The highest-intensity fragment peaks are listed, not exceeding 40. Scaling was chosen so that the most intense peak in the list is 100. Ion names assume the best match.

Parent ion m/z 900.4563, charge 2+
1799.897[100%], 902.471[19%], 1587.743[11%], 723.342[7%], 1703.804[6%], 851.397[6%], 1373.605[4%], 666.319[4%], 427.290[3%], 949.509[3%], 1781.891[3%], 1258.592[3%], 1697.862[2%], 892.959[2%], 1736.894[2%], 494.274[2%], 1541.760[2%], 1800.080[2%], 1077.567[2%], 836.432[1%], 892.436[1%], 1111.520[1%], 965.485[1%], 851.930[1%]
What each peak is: y4 at 494.274, y6 at 666.319, y7 at 723.342, y8 at 851.397, y10 at 1111.520, y11 at 1258.592, y12 at 1373.605, y13 at 1587.743, b3 at 427.290, b6 at 836.432, b7 at 949.509, b8 at 1077.567, precursor at 1799.897
Putative peptide: VIK[hydroxyisobutyryl]DFM[Oxidation]IQGGDFTAR
Probability: 0.90
Modifications: hydroxyisobutyrylation on K3 and oxidation on M6
Error: +3.2 ppm
Explained intensity: 78%
Bond coverage: 9 of 14
Protein match: Peptidyl-prolyl cis-trans isomerase C (Ppic, P30412)
Organism: Mus musculus
Order taken from the database: V1-I2, G10-D11, F12-R15

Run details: In terms of species, the sample is from Mus musculus. Proteolysis: trypsin. Instrument: timsTOF Pro. Multiply charged fragments may be listed at their singly charged m/z, since the data were charge-deconvoluted.